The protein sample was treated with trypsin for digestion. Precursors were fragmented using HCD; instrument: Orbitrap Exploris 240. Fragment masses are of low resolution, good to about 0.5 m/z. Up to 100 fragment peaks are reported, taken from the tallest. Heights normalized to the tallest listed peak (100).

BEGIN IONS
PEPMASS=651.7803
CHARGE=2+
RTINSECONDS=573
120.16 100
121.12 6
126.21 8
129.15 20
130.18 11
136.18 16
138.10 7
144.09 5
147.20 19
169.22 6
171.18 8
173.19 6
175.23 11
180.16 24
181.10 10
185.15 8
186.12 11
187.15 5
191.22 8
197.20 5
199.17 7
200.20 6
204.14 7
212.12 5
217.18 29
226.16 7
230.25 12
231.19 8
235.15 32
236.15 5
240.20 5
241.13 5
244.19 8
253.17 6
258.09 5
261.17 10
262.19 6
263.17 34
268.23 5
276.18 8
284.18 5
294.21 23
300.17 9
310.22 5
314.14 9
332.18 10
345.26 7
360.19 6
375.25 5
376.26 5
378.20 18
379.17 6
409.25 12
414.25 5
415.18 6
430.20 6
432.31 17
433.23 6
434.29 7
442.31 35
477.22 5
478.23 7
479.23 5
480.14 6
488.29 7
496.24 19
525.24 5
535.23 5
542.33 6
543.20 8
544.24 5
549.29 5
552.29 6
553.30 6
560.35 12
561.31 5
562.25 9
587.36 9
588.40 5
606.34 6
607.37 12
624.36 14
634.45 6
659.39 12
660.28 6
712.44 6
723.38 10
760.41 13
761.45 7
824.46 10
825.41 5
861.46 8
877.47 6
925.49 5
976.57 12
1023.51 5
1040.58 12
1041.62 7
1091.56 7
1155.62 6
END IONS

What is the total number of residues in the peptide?
11 amino acid residues.

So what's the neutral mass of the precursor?
1301.546 Da, calculated as (m/z − 1.00728) × 2.

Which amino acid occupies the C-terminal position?
K, lysine.

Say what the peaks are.
147.20 (y1 +K), 294.21 (y2 +M[Oxidation]), 409.25 (y3 +D), 496.24 (y4 +S), 624.36 (y5 +Q), 723.38 (y6 +V), 824.46 (y7 +T), 925.49 (y8 +T), 1040.58 (y9 +D), 1155.62 (y10 +D), 263.17 (b2 +FD), 378.20 (b3 +D), 129.15 (y1-H2O), 276.18 (y2-H2O), 478.23 (y4-H2O), 606.34 (y5-H2O), 607.37 (y5-NH3), 1023.51 (y9-NH3), 360.19 (b3-H2O), 562.25 (b5-H2O), 877.47 (b8-NH3), 235.15 (a2), 552.29 (a5), 379.17 (b3 13C), 825.41 (y7 13C), 1041.62 (y9 13C)

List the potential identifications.
FDDTTVQSDM[Oxidation]K
Match confidence: near certain

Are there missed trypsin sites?
No site was missed.